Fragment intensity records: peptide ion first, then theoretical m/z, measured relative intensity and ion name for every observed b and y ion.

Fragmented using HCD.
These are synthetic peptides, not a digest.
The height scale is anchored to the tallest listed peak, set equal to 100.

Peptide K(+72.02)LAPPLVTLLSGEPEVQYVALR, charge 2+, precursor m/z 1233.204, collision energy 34
175.119 ... 17 [y1], 288.203 ... 4 [y2], 314.207 ... 25 [b2], 359.240 ... 12 [y3], 385.245 ... 46 [b3],
458.309 ... 5 [y4], 482.297 ... 3 [b4], 579.350 ... 4 [b5], 603.379 ... 10 [b11++], 692.434 ... 12 [b6],
749.430 ... 10 [y6], 791.503 ... 15 [b7], 848.499 ... 14 [y7], 892.550 ... 3 [b8], 1005.634 ... 6 [b9],
1041.086 ... 75 [y19++], 1074.594 ... 88 [y9], 1076.604 ... 10 [y20++], 1203.637 ... 13 [y10], 1260.658 ... 56 [y11],
1347.690 ... 100 [y12], 1460.774 ... 63 [y13], 1573.858 ... 26 [y14], 1674.906 ... 72 [y15], 1773.974 ... 20 [y16],
1887.059 ... 4 [y17], 1984.111 ... 16 [y18]

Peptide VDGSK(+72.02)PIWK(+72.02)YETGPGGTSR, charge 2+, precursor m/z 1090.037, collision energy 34
175.119 ... 10 [y1], 215.103 ... 8 [b2], 262.151 ... 4 [y2], 272.124 ... 7 [b3], 359.156 ... 3 [b4],
363.199 ... 2 [y3], 420.220 ... 4 [y4], 477.242 ... 2 [y5], 559.272 ... 5 [b5], 574.294 ... 17 [y6],
631.316 ... 29 [y7], 656.325 ... 2 [b6], 705.836 ... 3 [y12++], 724.359 ... 1 [b11++], 732.363 ... 28 [y8],
769.409 ... 2 [b7], 810.904 ... 3 [y14++], 861.406 ... 29 [y9], 910.963 ... 1 [y15++], 1024.469 ... 66 [y10],
1224.585 ... 47 [y11], 1410.665 ... 55 [y12], 1523.749 ... 11 [y13], 1620.802 ... 100 [y14], 1820.918 ... 2 [y15]

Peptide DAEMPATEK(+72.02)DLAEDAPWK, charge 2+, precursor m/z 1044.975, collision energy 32
147.113 ... 4 [y1], 187.071 ... 40 [b2], 316.114 ... 100 [b3], 333.192 ... 4 [y2], 430.245 ... 32 [y3],
447.154 ... 8 [b4], 501.282 ... 14 [y4], 544.207 ... 3 [b5], 615.244 ... 3 [b6], 616.309 ... 7 [y5],
716.292 ... 5 [b7], 737.324 ... 1 [b13++], 737.857 ... 1 [y12++], 745.352 ... 8 [y6], 816.389 ... 12 [y7],
821.902 ... 54 [y14++], 845.335 ... 3 [b8], 878.883 ... 1 [b16++], 887.422 ... 11 [y15++], 929.473 ... 6 [y8],
987.462 ... 2 [y17++], 1244.616 ... 12 [y10], 1273.562 ... 3 [b11], 1344.599 ... 3 [b12], 1373.658 ... 9 [y11],
1473.641 ... 1 [b13], 1474.706 ... 10 [y12], 1545.743 ... 6 [y13], 1642.796 ... 27 [y14], 1773.836 ... 2 [y15]

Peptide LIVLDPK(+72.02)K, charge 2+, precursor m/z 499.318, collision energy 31
147.113 ... 16 [y1], 227.175 ... 72 [b2], 326.244 ... 10 [b3], 336.700 ... 1 [y5++], 347.229 ... 6 [y2],
426.265 ... 6 [b7++], 439.328 ... 1 [b4], 444.282 ... 100 [y3], 559.309 ... 30 [y4], 672.393 ... 29 [y5],
771.461 ... 96 [y6], 851.524 ... 1 [b7], 884.545 ... 15 [y7]

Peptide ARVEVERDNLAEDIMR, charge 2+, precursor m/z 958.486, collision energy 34
175.119 ... 76 [y1], 419.243 ... 100 [y3], 456.257 ... 32 [b4], 534.270 ... 31 [y4], 684.367 ... 31 [b6],
749.368 ... 36 [b13++], 871.431 ... 21 [b15++], 955.496 ... 26 [b8], 961.477 ... 64 [y8], 1076.504 ... 18 [y9],
1232.605 ... 24 [y10], 1497.729 ... 28 [b13]

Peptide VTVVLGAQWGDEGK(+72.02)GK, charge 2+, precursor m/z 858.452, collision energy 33
147.113 ... 10 [y1], 201.123 ... 28 [b2], 204.134 ... 17 [y2], 300.192 ... 49 [b3], 399.260 ... 22 [b4],
404.250 ... 10 [y3], 461.272 ... 31 [y4], 590.314 ... 29 [y5], 640.403 ... 2 [b7], 705.341 ... 16 [y6],
762.363 ... 50 [y7], 948.442 ... 58 [y8], 954.541 ... 2 [b9], 1076.501 ... 16 [y9], 1147.538 ... 25 [y10],
1204.559 ... 100 [y11], 1317.643 ... 48 [y12], 1416.712 ... 18 [y13], 1515.780 ... 3 [y14]

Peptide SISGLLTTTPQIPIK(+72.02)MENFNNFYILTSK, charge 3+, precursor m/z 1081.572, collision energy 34
147.113 ... 28 [y1], 201.123 ... 33 [b2], 234.145 ... 45 [y2], 335.193 ... 100 [y3], 345.177 ... 20 [b4],
436.250 ... 20 [y7++], 448.277 ... 62 [y4], 458.261 ... 29 [b5], 561.361 ... 36 [y5], 724.424 ... 30 [y6],
1099.578 ... 37 [y9], 1099.599 ... 37 [b11], 1246.647 ... 28 [y10], 1360.690 ... 32 [y11], 1620.773 ... 19 [y13]

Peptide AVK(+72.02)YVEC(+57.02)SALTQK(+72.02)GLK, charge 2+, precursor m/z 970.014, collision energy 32
147.113 ... 8 [y1], 171.113 ... 7 [b2], 260.197 ... 2 [y2], 317.218 ... 16 [y3], 371.229 ... 100 [b3],
517.334 ... 20 [y4], 534.292 ... 27 [b4], 540.755 ... 1 [b9++], 633.361 ... 7 [b5], 645.393 ... 11 [y5],
703.371 ... 1 [y12++], 746.441 ... 26 [y6], 762.403 ... 2 [b6], 859.525 ... 16 [y7], 930.562 ... 12 [y8],
1009.466 ... 1 [b8], 1017.594 ... 18 [y9], 1080.503 ... 1 [b9], 1177.625 ... 1 [y10], 1679.831 ... 1 [b14]